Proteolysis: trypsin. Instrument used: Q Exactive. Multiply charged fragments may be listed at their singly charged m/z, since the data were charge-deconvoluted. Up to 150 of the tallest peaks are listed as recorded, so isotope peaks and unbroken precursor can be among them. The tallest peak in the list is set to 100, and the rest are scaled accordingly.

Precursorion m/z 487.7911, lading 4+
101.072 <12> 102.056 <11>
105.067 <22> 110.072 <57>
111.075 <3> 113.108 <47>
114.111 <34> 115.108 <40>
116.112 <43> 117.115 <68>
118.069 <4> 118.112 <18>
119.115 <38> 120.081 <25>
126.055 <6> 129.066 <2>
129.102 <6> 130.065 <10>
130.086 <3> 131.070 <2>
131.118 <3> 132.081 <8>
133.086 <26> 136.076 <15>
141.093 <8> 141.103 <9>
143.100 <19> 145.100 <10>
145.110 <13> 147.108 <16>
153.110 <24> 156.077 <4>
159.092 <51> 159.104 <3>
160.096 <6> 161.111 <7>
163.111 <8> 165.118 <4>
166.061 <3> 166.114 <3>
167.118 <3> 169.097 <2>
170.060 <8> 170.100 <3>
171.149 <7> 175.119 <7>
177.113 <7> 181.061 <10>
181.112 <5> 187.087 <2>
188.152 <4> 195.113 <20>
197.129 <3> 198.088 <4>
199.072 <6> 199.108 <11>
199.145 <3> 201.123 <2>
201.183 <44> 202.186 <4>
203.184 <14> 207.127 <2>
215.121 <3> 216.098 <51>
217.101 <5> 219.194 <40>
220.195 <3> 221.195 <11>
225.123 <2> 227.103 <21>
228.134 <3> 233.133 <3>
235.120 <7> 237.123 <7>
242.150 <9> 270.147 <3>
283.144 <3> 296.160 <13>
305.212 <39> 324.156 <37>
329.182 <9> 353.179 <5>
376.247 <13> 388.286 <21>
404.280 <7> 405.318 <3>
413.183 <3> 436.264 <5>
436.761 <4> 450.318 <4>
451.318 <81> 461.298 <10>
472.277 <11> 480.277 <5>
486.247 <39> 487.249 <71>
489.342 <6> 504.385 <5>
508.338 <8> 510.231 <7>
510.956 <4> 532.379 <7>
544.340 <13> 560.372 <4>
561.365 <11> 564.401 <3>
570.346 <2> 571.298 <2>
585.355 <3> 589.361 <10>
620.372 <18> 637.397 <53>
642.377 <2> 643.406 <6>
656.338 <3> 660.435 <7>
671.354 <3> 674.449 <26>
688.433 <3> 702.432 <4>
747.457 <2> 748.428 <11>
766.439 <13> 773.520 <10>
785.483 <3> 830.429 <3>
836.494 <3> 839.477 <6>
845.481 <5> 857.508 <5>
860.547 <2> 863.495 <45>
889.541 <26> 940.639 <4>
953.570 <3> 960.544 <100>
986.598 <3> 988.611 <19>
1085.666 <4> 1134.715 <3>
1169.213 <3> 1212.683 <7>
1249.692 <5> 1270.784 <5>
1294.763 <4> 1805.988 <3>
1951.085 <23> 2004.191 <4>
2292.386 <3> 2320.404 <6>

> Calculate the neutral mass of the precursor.
1947.135 Da, i.e. (m/z − 1.00728) × 4.

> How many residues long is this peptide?
It has 11 residues.

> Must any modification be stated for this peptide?
Yes, modified as follows: an iTRAQ 8-plex tag on K5 and an iTRAQ 8-plex tag on K11.

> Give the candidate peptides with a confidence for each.
1. SQLQK[+304.2054]VPPEWK[+304.2054] 99%

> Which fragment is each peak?
451.318 y1; 637.397 y2; 766.439 y3; 863.495 y4; 960.544 y5; 216.098 b2; 329.182 b3; 889.541 b5; 988.611 b6; 1085.666 b7; 620.372 y2-NH3; 748.428 y3-H2O; 845.481 y4-H2O; 198.088 b2-H2O; 199.072 b2-NH3; 436.264 b5-H2O^2; 324.156 int(PPE); 413.183 int(PEW); 510.231 int(PPEW); 660.435 int(QK[+304.2054]V); 674.449 int(LQK[+304.2054]); 773.520 int(LQK[+304.2054]V); 101.072 immonium Q; 102.056 immonium E; 159.092 immonium W; 305.212 cleaved tag; 113.108 reporter ion; 114.111 reporter ion; 115.108 reporter ion; 116.112 reporter ion; 117.115 reporter ion; 118.112 reporter ion; 119.115 reporter ion; 160.096 immonium W M+1; 217.101 b2 M+1

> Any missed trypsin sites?
The enzyme failed to cut after K5, giving a count of 1.

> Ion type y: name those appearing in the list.
y1, y2, y3, y4 and y5.

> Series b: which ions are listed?
b2, b3, b5, b6 and b7.